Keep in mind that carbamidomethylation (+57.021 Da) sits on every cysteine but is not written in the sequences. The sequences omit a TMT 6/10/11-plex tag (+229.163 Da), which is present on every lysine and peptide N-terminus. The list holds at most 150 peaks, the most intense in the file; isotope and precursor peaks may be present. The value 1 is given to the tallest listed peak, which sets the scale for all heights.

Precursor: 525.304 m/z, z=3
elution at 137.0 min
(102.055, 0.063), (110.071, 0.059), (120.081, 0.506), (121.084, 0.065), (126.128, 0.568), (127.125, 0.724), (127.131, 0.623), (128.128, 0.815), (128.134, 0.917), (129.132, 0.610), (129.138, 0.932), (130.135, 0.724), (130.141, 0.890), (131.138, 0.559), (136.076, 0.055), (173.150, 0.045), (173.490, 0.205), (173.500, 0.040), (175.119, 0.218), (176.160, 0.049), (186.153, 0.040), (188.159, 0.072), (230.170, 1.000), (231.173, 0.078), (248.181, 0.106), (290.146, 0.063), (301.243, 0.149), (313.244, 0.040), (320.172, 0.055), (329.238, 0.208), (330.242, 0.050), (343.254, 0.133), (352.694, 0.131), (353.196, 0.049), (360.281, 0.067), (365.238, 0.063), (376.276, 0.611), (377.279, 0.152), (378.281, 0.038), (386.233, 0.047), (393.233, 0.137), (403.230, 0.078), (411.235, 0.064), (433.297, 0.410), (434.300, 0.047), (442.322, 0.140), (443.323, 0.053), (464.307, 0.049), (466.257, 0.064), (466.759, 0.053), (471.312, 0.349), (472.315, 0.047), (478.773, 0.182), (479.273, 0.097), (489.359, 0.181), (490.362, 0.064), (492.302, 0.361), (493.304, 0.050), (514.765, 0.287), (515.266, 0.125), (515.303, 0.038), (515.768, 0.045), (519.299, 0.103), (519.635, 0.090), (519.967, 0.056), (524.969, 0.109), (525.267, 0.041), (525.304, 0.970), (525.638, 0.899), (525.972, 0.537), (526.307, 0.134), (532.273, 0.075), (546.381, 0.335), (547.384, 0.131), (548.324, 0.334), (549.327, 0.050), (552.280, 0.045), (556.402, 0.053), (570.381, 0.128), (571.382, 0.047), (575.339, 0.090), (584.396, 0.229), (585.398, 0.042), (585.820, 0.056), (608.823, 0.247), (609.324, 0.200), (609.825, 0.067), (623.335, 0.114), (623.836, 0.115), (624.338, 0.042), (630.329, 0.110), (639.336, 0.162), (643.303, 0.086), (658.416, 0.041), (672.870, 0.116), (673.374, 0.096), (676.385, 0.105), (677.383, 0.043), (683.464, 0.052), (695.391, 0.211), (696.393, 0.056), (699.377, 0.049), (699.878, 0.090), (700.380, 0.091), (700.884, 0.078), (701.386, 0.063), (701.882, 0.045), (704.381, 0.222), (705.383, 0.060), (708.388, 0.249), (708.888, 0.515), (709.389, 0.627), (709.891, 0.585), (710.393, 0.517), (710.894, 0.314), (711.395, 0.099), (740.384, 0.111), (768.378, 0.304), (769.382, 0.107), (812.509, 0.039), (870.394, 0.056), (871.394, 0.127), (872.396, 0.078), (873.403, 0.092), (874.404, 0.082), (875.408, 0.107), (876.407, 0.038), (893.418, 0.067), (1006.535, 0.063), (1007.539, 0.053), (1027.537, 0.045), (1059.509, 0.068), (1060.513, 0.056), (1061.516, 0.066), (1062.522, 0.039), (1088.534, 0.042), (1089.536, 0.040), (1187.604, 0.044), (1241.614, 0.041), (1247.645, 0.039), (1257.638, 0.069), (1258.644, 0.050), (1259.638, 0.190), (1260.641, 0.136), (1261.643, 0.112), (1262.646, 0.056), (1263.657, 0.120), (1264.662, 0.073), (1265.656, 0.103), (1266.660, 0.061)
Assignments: 120.081 -> F immonium, 121.084 -> F immonium isotope, 126.128 -> tag reporter, 127.125 -> tag reporter, 127.131 -> tag reporter, 128.128 -> tag reporter, 128.134 -> tag reporter, 129.132 -> tag reporter, 129.138 -> tag reporter, 130.135 -> tag reporter, 130.141 -> tag reporter, 131.138 -> tag reporter, 230.170 -> whole tag, 231.173 -> whole tag isotope, 301.243 -> a(1)+, 329.238 -> b(1)+, 330.242 -> b(1)+ isotope, 376.276 -> y(1)+, 377.279 -> y(1)+ isotope, 378.281 -> y(1)+ 2nd isotope, 442.322 -> b(2)+, 443.323 -> b(2)+ isotope, 489.359 -> y(2)+, 490.362 -> y(2)+ isotope, 519.299 -> prec-H2O+++, 519.635 -> prec-H2O+++ isotope, 519.967 -> prec-H2O+++ 2nd isotope, 525.304 -> prec+++, 525.638 -> prec+++ isotope, 525.972 -> prec+++ 2nd isotope, 526.307 -> prec+++ 3rd isotope, 546.381 -> y(3)+, 547.384 -> y(3)+ isotope, 570.381 -> b(3)+, 571.382 -> b(3)+ isotope, 623.335 -> y(9)++, 623.836 -> y(9)++ isotope, 624.338 -> y(9)++ 2nd isotope
Possible identities:
1. VLQSFSDGLK and a sodium ion in place of a proton (+21.982 Da), position not fixed by the fragments | 90%
Precursor neutral mass: 1572.890 Da

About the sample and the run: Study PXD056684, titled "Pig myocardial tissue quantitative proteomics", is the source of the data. This sample is of Sus scrofa domesticus origin. Recorded for this sample: strain: Large White; material: myocardial tissue. enzyme=trypsin. The mass spectrometer used was Orbitrap Fusion, with HCD as the fragmentation method.